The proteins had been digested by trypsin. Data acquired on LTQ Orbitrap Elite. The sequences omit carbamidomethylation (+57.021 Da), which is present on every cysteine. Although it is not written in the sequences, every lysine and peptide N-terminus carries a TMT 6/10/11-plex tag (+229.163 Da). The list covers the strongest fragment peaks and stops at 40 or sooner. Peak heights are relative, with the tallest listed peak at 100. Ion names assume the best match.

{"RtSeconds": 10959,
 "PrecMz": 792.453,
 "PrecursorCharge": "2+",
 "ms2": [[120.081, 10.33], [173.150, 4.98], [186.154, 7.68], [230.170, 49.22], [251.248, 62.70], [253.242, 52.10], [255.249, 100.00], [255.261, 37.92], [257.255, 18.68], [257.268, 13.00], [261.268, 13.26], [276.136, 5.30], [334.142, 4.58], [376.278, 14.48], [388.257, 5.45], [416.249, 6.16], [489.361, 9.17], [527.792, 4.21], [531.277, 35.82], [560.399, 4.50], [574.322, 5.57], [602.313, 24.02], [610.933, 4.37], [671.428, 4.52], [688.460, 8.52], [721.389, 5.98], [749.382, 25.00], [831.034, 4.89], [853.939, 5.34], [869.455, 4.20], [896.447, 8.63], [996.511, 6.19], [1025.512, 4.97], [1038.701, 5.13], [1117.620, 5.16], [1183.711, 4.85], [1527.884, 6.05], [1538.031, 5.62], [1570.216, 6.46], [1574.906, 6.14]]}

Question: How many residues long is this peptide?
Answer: Length: 9 residues.

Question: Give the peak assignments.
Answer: y1 +K = 376.278 | y2 +L = 489.361 | y3 +A = 560.399 | y4 +Q = 688.460 | b1 +W = 416.249 | b2 +D = 531.277 | b3 +A = 602.313 | b4 +F = 749.382 | b5 +F = 896.447 | y4-NH3 = 671.428 | a1 = 388.257 | a3 = 574.322 | a4 = 721.389 | int. DAF = 334.142 | immonium F = 120.081 | cleaved tag = 230.170

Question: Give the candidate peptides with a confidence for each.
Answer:
1. WDAFFQALK (prob. 99%)

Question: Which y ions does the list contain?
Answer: y1, y2, y3 and y4.

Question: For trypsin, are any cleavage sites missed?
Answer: None.

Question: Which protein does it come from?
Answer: Uncharacterized protein (A0A3Q2G4Z6), residues 183 to 191.